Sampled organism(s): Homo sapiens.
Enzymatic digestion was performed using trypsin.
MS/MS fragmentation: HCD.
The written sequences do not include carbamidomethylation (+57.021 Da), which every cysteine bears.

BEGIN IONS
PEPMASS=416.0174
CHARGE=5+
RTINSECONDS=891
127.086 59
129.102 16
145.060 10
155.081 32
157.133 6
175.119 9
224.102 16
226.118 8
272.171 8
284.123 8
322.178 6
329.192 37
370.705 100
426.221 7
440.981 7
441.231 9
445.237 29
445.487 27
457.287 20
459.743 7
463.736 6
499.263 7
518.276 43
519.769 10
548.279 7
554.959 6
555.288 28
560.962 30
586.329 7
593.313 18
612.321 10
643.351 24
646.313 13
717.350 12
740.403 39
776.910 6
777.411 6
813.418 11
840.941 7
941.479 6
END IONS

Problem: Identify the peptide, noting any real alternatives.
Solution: GPSGPQGIRGDKGEPGEKGPR
Chance of being right: 99%
Next best: none in contention

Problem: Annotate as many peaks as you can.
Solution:
175.119 → y1
272.171 → y2
329.192 → y3
457.287 → y4
586.329 → y5
643.351 → y6
322.178 → y6²⁺
740.403 → y7
370.705 → y7²⁺
463.736 → y9²⁺
776.910 → y15²⁺
518.276 → y15³⁺
840.941 → y16²⁺
560.962 → y16³⁺
593.313 → y17³⁺
612.321 → y18³⁺
155.081 → b2
426.221 → y8-H2O²⁺
224.102 → b3-H2O
445.237 → b10-H2O²⁺
127.086 → a2
519.769 → precursor⁴⁺
145.060 → internal-SG
226.118 → internal-PQ
284.123 → internal-GEP
777.411 → y15²⁺ iso1